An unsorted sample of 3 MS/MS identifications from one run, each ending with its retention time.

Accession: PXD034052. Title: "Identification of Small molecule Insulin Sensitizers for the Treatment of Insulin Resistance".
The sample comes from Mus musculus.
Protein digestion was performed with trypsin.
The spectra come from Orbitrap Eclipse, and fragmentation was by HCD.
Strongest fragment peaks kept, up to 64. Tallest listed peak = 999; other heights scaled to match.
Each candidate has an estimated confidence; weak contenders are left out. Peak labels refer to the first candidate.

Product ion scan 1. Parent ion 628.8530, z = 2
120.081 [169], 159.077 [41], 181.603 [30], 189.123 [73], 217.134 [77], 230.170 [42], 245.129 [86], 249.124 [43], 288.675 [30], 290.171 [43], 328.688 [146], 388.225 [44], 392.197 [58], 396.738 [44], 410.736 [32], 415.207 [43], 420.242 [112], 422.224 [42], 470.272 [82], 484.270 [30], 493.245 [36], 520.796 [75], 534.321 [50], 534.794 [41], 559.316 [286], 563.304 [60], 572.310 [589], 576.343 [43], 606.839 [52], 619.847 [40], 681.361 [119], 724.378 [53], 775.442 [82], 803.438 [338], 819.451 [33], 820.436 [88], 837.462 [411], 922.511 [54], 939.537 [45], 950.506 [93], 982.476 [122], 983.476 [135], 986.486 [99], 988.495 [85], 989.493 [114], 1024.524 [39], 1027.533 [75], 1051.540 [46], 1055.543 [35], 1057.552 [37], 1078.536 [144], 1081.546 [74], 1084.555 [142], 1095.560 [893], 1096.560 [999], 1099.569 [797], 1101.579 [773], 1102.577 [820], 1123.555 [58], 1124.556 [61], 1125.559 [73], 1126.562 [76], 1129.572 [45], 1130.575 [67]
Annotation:
189.123: y2
290.171: y3
681.361: y6
837.462: y7
420.242: b1
576.343: b2
410.736: b4++
484.270: b5++
534.794: b6++
563.304: b7++
819.451: y7-H2O
820.436: y7-NH3
559.316: b2-NH3
803.438: b4-NH3
950.506: b5-NH3
619.847: parent-H2O++
392.197: PFF internal
493.245: PFFT internal
120.081: imm(F)
What it could be:
1. (+304.21)-DRPFFTGL [0.98]
Retention time: 39.1 min

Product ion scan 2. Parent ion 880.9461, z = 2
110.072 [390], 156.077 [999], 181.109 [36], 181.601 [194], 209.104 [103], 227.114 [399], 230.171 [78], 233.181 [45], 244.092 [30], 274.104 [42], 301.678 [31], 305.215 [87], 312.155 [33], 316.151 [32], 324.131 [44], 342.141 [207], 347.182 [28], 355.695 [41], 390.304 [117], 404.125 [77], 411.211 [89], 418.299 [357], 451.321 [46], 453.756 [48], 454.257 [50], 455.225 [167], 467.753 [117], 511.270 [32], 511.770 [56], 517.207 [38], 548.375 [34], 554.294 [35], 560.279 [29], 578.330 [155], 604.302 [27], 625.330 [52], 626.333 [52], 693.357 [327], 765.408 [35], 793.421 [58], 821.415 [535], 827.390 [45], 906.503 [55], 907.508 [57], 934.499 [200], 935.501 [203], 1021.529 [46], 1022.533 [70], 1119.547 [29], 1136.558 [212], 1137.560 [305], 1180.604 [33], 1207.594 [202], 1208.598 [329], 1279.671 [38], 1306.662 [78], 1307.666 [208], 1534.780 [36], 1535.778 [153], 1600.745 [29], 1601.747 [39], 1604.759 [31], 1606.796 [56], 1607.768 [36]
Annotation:
156.077: y1
227.114: y2
342.141: y3
455.225: y4
554.294: y5
625.330: y6
827.390: y8
418.299: b1
578.330: b2
693.357: b3
821.415: b4
934.499: b5
1021.529: b6
1136.558: b7
1207.594: b8
1306.662: b9
1534.780: b11
209.104: y2-H2O
324.131: y3-H2O
390.304: a1
793.421: a4
906.503: a5
244.092: DQ internal
274.104: SDA internal
316.151: ISD internal
404.125: C(+57.02)DQ internal
517.207: C(+57.02)DQI internal
110.072: imm(H)
305.215: tag ion
907.508: a5 iso1
935.501: b5 iso1
What it could be:
1. (+304.21)-IC(+57.02)DQISDAVLDAH [0.99]
Retention time: 40.3 min

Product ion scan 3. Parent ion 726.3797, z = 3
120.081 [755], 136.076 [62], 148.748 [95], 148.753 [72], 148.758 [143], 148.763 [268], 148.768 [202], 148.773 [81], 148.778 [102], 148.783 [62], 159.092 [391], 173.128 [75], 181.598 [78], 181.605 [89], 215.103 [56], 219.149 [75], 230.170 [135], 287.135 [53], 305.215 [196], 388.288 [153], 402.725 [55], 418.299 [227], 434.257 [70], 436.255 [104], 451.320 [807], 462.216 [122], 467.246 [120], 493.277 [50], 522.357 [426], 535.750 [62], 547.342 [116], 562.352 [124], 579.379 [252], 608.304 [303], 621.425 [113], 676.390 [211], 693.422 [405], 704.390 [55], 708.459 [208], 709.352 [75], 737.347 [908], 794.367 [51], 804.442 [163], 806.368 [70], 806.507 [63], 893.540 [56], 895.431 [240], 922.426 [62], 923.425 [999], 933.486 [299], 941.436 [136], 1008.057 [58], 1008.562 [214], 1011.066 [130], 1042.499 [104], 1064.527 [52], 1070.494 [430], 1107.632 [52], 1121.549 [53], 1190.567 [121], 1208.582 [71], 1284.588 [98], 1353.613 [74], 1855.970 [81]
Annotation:
451.320: y1
579.379: y2
693.422: y3
806.507: y4
893.540: y5
1008.562: y6
1107.632: y7
436.255: b1
493.277: b2
608.304: b3
737.347: b4
923.425: b5
1070.494: b6
1284.588: b8
562.352: y2-NH3
676.390: y3-NH3
1353.613: b9-H2O
709.352: a4
895.431: a5
1042.499: a6
215.103: VD internal
120.081: imm(F)
159.092: imm(W)
305.215: tag ion
What it could be:
1. (+304.21)-MGDEWFVDSLNQK(+304.21) [0.99]
Retention time: 57.1 min